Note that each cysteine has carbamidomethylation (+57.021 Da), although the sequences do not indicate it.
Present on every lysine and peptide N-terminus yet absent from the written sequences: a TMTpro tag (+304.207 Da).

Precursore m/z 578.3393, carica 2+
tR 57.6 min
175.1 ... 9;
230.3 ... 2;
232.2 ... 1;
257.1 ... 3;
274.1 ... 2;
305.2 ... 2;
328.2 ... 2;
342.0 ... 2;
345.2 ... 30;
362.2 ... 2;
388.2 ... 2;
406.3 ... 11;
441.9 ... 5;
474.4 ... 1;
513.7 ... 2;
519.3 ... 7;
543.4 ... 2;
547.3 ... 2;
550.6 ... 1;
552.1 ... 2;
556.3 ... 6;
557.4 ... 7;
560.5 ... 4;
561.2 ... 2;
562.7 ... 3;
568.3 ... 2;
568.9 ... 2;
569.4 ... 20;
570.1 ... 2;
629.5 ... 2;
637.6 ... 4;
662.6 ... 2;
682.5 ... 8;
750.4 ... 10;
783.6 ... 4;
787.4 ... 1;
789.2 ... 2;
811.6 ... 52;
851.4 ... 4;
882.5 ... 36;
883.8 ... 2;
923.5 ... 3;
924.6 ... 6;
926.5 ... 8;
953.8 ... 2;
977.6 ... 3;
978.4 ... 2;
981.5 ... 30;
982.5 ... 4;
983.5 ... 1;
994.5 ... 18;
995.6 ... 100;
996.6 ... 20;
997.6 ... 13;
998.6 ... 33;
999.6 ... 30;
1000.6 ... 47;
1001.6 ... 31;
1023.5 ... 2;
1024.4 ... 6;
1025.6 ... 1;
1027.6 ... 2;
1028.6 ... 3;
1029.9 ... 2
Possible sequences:
#1 TLYEAVR, firm
PTMs: only the fixed ones; Chemical formula: C46[13C]7H87N11[15N]2O15; Error: +1.8 ppm; Cleavages seen: 6 of 6; Protein match: Large ribosomal subunit protein uL1 (Rpl10a, P53026); Neutral mass: 1154.664 Da; Order not shown by the fragments: none
Fragment assignments: y(1) 175.1, y(3) 345.2, y(6) 750.4, b(1) 406.3, b(2) 519.3, b(3) 682.5, b(4) 811.6, b(5) 882.5, b(6) 981.5, y(2)-17 257.1, y(3)-17 328.2, a(4) 783.6, precursor-18^2 569.4, b(6) iso1 982.5

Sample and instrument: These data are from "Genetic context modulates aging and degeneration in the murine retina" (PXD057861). The sample derives from Mus musculus. Experimental condition: material: retina; mixed conditions: nine mouse strains at 4, 12 and 18 months, both sexes, plus pooled carrier channel. Protease: trypsin. Instrument = Orbitrap Eclipse; fragmentation = CID. The fragment scans are low resolution (about ±0.5 m/z).